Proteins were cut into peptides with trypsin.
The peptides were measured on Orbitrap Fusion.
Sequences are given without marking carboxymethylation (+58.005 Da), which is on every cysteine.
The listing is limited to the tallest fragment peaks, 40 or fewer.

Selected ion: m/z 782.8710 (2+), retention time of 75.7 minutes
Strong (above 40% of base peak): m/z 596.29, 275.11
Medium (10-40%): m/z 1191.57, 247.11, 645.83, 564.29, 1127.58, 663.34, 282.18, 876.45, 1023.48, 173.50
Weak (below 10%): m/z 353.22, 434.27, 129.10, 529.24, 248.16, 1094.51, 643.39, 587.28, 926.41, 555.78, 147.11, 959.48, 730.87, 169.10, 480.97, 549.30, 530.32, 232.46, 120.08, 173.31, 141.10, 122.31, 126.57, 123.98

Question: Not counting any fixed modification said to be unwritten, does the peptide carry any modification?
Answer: Yes, the peptide is modified: oxidation on M6.

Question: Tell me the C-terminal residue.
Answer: Lysine [K].

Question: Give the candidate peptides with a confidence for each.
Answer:
1) LCVPAM[+15.9949]NVNDSVTK, very high

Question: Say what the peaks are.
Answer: 596.29 -> y(11)++, 275.11 -> b(2)+, 1191.57 -> y(11)+, 247.11 -> a(2)+, 645.83 -> y(12)++, 564.29 -> y(11)-CH4SO++, 1127.58 -> y(11)-CH4SO+, 663.34 -> y(6)+, 876.45 -> y(8)+, 1023.48 -> y(9)+, 434.27 -> y(4)+, 129.10 -> y(1)-H2O+, 529.24 -> internal-PAM[+15.9949]NV, 248.16 -> y(2)+, 1094.51 -> y(10)+, 587.28 -> y(11)-H2O++, 147.11 -> y(1)+, 959.48 -> y(9)-CH4SO+, 169.10 -> internal-PA, 549.30 -> y(5)+, 141.10 -> internal-PA-CO

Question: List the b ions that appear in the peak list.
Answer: b2.

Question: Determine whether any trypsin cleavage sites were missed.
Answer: Missed sites: 0.

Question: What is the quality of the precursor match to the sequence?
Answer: Using the theoretical m/z of 782.8709, one obtains an error of +0.1 ppm.

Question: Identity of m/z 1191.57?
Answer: m/z 1191.57 is assigned as y(11)+, that is, the last 11 residues (PAMNVNDSVTK), charge 1+.